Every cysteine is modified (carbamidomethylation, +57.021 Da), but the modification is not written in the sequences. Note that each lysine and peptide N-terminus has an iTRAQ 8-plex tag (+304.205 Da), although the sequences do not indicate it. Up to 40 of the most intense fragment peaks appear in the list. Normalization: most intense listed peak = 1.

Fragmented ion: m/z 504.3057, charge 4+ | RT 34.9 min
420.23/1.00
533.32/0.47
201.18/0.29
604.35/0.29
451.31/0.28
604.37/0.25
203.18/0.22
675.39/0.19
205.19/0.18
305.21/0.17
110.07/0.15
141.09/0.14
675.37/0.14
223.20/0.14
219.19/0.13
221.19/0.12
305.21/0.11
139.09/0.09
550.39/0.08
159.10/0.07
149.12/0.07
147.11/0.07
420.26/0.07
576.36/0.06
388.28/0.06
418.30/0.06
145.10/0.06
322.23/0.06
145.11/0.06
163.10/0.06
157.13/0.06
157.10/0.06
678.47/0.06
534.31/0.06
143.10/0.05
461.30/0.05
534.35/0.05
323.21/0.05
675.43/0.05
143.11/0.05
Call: DLAALEDKVK - confident
PTMs: only the fixed ones
Precursor mass error: -14.9 ppm
Intensity explained: 45%
Backbone bonds with an ion: 6 of 9
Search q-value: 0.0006
Taxon: Felis catus
Precursor neutral mass: 2013.194 Da
Marked peaks: 305.21 tag ion | 420.23 b1 | 451.31 y1 | 533.32 b2 | 550.39 y2 | 576.36 a3 | 604.35 b3 | 675.39 b4

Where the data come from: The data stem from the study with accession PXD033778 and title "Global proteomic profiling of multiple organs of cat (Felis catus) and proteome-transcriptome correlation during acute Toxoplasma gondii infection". organism=Felis catus. Sample details: time: 7 days post-infection. Digestion was done with trypsin. MS used: TripleTOF 5600.